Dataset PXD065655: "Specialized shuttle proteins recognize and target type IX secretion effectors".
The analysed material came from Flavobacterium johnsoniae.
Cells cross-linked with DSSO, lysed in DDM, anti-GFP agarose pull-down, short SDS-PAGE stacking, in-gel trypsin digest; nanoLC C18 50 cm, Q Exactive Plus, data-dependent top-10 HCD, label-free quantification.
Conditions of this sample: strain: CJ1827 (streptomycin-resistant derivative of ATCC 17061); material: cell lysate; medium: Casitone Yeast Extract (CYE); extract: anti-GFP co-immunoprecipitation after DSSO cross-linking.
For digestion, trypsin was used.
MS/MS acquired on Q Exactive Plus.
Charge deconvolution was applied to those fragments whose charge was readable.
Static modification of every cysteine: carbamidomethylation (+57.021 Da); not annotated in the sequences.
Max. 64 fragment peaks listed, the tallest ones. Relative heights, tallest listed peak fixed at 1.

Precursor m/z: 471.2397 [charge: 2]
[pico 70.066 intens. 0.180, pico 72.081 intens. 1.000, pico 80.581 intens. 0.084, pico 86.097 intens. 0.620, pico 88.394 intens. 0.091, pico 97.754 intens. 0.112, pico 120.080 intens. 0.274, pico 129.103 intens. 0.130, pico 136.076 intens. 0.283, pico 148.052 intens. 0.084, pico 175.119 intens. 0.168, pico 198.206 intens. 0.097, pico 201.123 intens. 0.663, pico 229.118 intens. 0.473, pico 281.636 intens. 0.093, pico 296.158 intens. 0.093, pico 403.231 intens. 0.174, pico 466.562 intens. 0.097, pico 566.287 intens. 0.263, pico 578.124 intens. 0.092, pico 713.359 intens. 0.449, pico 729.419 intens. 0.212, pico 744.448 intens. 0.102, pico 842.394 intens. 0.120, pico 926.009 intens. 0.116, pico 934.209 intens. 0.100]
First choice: VEFYLDR
Reliability: 99%
PTMs: none
Molecular formula: C44H64N10O13
Error: -0.6 ppm
Backbone bonds with an ion: 5 of 6
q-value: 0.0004
Order not fixed by the main ion series: L5-D6
Identified fragments:
  72.081 imm V
  86.097 imm L/I
  120.080 imm F
  136.076 imm Y
  175.119 y1
  201.123 a2
  229.118 b2
  403.231 y3
  566.287 y4
  713.359 y5
  842.394 y6